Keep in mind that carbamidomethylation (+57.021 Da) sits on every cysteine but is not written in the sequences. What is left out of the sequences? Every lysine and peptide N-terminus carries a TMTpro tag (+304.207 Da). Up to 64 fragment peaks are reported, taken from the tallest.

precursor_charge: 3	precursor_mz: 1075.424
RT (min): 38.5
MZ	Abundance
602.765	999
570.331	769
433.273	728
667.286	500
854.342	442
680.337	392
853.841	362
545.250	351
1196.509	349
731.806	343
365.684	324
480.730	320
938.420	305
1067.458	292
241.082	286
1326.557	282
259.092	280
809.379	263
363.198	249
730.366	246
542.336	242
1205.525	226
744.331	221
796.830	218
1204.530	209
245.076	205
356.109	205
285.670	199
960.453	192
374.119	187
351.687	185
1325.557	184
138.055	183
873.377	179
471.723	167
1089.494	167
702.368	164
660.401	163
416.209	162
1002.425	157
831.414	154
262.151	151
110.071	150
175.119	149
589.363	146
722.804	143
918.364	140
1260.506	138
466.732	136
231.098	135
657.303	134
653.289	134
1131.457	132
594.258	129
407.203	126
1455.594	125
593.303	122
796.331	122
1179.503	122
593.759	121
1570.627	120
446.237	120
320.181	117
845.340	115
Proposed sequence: QHCTEEDEEEDEEEEEESFM[+15.9949]TSR [0.99]
Molecular formula: C121[13C]7H191N31[15N]2O60S2
Monoisotopic mass: 3223.2526 Da
Bonds covered: 21 of 22
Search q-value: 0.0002
Taxon: Homo sapiens
Measured neutral mass: 3223.250 Da
Residues whose order the peaks leave open: F19-M20
Assignments: imm. H = 110.071, y1+ = 175.119, internal TE = 231.098, internal EE-H2O = 241.082, internal ED = 245.076, internal EE = 259.092, y2+ = 262.151, b2++ = 285.670, internal EED-H2O = 356.109, y3+ = 363.198, b3++ = 365.684, internal EED = 374.119, b4-H2O++ = 407.203, b4++ = 416.209, b1+ = 433.273, y4-CH4SO+ = 446.237, b5-H2O++ = 471.723, b5++ = 480.730, a2+ = 542.336, b6++ = 545.250, b2+ = 570.331, y5-CH4SO+ = 593.303, b7-H2O++ = 593.759, b7-H2O++ iso1 = 594.258, b7++ = 602.765, y5+ = 657.303, b8++ = 667.286, y6-CH4SO+ = 680.337, a3+ = 702.368, b9-H2O++ = 722.804, b3+ = 730.366, b9++ = 731.806, y6+ = 744.331, b10++ = 796.331, b10++ iso1 = 796.830, y7-CH4SO+ = 809.379, b4+ = 831.414, b11++ = 853.841, b11++ iso1 = 854.342, y7+ = 873.377, b12++ = 918.364, y8-CH4SO+ = 938.420, b5+ = 960.453, y8+ = 1002.425, y9-CH4SO+ = 1067.458, b6+ = 1089.494, y9+ = 1131.457, y10-CH4SO+ = 1196.509, b7+ = 1204.530, b7+ iso1 = 1205.525, y10+ = 1260.506, y11-CH4SO+ = 1325.557, y11-CH4SO+ iso1 = 1326.557

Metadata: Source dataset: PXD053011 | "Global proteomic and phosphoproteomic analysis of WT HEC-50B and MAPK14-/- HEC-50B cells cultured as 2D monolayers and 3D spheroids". The sample under study is from Homo sapiens. Conditions of this sample: strain: HEC-50B; material: cells; time: 12 days culture; extract: phosphopeptides (Fe-NTA enrichment); mixed conditions: wild type and MAPK14 knockout, 2D monolayer and 3D spheroid; fraction: 1. Cleavage enzyme: trypsin. Which instrument and fragmentation? Orbitrap Exploris 480 and HCD.